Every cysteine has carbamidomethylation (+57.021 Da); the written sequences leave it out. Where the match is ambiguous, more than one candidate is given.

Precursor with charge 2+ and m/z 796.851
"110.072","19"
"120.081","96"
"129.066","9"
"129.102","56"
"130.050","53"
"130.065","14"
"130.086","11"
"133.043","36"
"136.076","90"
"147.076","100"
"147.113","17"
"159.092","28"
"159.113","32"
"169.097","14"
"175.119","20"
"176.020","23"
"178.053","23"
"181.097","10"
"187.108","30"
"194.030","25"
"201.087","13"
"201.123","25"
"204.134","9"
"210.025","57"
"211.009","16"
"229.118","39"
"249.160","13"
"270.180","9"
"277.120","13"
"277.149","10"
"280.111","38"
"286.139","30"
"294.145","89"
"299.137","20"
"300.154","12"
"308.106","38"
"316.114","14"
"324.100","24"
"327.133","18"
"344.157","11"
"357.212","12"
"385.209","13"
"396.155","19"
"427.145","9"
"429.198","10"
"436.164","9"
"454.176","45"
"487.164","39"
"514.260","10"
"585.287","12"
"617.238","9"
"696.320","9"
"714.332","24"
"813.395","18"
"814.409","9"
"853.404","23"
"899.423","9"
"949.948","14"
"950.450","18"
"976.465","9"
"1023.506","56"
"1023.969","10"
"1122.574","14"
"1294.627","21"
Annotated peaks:
- 147.076: y1
- 294.145: y2
- 454.176: y3
- 617.238: y4
- 229.118: b2
- 300.154: b3
- 429.198: b4
- 714.332: b7
- 813.395: b8
- 976.465: b9
- 129.066: y1-H2O
- 130.050: y1-NH3
- 277.120: y2-NH3
- 436.164: y3-H2O
- 696.320: b7-H2O
- 201.123: a2
- 270.180: int(LGV)
- 286.139: int(DLG)
- 316.114: int(AED)
- 385.209: int(DLGV)
- 487.164: int(YYC)
- 120.081: immonium F
- 133.043: immonium C(cam)
- 136.076: immonium Y
Likeliest peptide: VEAEDLGVYYCFQ, confident, 99%
Mods: only the fixed ones; Molecular formula: C72H101N15O24S; Theoretical neutral mass: 1591.6865 Da; Share of listed intensity explained: 49%; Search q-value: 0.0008; Observed mass: 1591.687 Da

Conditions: The study's record names Homo sapiens and Mus musculus. Protease: trypsin. The data come from Q Exactive.